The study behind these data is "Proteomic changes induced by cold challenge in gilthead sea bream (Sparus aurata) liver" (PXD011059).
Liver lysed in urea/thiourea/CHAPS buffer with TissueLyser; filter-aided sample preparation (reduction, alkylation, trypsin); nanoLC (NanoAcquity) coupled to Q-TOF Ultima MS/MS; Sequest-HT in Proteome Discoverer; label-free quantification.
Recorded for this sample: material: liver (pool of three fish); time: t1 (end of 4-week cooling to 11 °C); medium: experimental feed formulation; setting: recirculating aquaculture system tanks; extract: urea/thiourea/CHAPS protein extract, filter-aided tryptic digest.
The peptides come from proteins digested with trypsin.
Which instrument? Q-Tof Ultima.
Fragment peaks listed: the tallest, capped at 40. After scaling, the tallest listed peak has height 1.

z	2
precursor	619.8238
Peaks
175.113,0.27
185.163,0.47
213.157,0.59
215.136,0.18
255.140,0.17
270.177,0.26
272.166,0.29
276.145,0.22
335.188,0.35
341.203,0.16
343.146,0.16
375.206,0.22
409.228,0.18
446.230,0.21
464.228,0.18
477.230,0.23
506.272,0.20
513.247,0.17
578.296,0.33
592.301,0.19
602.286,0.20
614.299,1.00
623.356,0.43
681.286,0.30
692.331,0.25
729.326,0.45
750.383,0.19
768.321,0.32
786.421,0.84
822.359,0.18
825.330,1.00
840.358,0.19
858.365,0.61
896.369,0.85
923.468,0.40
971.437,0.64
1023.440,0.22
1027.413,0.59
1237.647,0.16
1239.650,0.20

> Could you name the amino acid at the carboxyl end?
R, that is, arginine.

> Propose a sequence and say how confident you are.
ITTHYTIHPR (99%)

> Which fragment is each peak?
215.136  b2
255.140  y2-NH3
272.166  y2
409.228  y3
623.356  y5
786.421  y6
923.468  y7